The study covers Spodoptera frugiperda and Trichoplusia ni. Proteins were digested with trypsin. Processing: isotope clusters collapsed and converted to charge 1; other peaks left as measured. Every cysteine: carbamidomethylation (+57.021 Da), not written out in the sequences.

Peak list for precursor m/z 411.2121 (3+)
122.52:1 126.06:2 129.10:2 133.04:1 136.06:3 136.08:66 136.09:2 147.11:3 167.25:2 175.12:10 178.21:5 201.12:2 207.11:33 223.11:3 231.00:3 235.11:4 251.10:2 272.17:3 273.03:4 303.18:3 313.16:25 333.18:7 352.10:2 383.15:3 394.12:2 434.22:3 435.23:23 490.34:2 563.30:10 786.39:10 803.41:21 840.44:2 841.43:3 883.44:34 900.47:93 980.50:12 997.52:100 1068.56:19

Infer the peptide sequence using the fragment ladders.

At charge 3+, a precursor m/z of 411.2121 gives a neutral mass of 1230.614 Da.

y series from the C-terminal end, starting value H2O + H+ (19.018):
y1 175.12: +156.10 = R
y2 272.17: +97.05 = P
y3 435.23: +163.06 = Y
y(n) 803.41: +368.18 = an unresolved gap
y(n) 900.47: +97.06 = P
y(n) 997.52: +97.05 = P
y(n) 1068.56: +71.04 = A
Subtract the last y ion from the whole peptide (MH+): 163.06 = Y

These steps get as far as YAPP(368.18 Da)YPR, leaving the gaps open.

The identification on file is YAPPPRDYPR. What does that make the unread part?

368.18 = PRD (calculated 368.181)
The peptide's calculated mass is 1230.615 Da.

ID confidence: 99%
Matched peaks: [(175.12, "y1"), (272.17, "y2"), (435.23, "y3"), (803.41, "y6"), (900.47, "y7"), (997.52, "y8"), (333.18, "y8^3"), (1068.56, "y9"), (235.11, "b2"), (786.39, "y6-NH3"), (883.44, "y7-NH3"), (980.50, "y8-NH3"), (207.11, "a2"), (563.30, "int(PPPRD)"), (136.08, "imm(Y)")]